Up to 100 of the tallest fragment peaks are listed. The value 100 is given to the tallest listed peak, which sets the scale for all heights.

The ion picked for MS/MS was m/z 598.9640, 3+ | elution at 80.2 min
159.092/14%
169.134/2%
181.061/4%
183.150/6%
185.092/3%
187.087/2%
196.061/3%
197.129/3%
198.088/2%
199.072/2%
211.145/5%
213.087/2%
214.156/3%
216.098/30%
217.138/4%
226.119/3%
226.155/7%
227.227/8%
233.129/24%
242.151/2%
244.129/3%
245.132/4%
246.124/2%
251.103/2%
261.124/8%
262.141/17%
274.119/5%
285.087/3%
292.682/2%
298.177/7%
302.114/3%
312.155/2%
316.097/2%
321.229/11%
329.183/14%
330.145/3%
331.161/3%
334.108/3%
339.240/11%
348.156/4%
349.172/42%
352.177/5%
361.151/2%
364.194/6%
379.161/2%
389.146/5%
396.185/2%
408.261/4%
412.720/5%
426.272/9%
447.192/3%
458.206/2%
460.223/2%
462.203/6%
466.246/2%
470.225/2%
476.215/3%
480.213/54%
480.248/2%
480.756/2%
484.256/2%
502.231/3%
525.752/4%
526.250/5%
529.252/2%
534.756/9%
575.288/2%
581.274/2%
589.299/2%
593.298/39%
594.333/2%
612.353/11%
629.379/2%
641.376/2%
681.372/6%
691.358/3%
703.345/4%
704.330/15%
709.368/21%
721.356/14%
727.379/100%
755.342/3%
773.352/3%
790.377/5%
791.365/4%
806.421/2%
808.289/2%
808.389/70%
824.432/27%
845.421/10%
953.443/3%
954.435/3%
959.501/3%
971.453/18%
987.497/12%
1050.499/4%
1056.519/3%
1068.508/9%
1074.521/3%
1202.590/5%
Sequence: KPLSWDPYSQIMSDK
Assignment confidence: 99%
Mass error: +2.4 ppm
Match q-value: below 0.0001
Precursor neutral mass: 1793.870 Da
Residues whose order the peaks leave open: K1-P2, D14-K15
Peak identities:
- 159.092: imm. W
- 183.150: PL-CO internal
- 185.092: DP-CO internal
- 198.088: SQ-H2O internal
- 211.145: PL internal
- 213.087: DP internal
- 214.156: QI-CO internal
- 216.098: SQ internal
- 217.138: IM-CO internal
- 226.155: b2
- 233.129: PY-CO internal
- 242.151: QI internal
- 244.129: y2-H2O
- 245.132: IM internal
- 246.124: SW-CO internal
- 251.103: YS internal
- 261.124: PY internal
- 262.141: y2
- 274.119: SW internal
- 298.177: PLS internal
- 302.114: WD internal
- 316.097: MSD-H2O internal
- 321.229: b3-H2O
- 329.183: SQI internal
- 330.145: PYS-H2O internal
- 331.161: y3-H2O
- 334.108: MSD internal
- 339.240: b3
- 348.156: PYS internal
- 349.172: y3
- 352.177: y6-H2O++
- 361.151: YSQ-H2O internal
- 364.194: b6++
- 379.161: YSQ internal
- 389.146: SWD internal
- 396.185: y7-NH3++
- 408.261: b4-H2O
- 412.720: b7++
- 426.272: b4
- 447.192: IMSD internal
- 460.223: SQIM internal
- 462.203: y4-H2O
- 476.215: PYSQ internal
- 480.213: y4
- 484.256: PLSW internal
- 502.231: LSWD internal
- 525.752: y9-H2O++
- 526.250: y9-H2O++ isotope
- 529.252: b9-NH3++
- 534.756: y9++
- 575.288: y5-H2O
- 589.299: PYSQI internal
- 593.298: y5
- 612.353: b5
- 703.345: y6-H2O
- 704.330: y6-NH3
- 709.368: b6-H2O
- 721.356: y6
- 727.379: b6
- 790.377: y7-H2O
- 791.365: y7-NH3
- 806.421: b7-H2O
- 808.389: y7
- 824.432: b7
- 953.443: y8-H2O
- 959.501: a8
- 971.453: y8
- 987.497: b8
- 1050.499: y9-H2O
- 1056.519: b9-H2O
- 1068.508: y9
- 1074.521: b9
- 1202.590: b10

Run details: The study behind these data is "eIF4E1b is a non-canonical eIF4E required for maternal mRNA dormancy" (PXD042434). Sample organism: Danio rerio. Protease for the digest: trypsin. Fragmentation was done with HCD.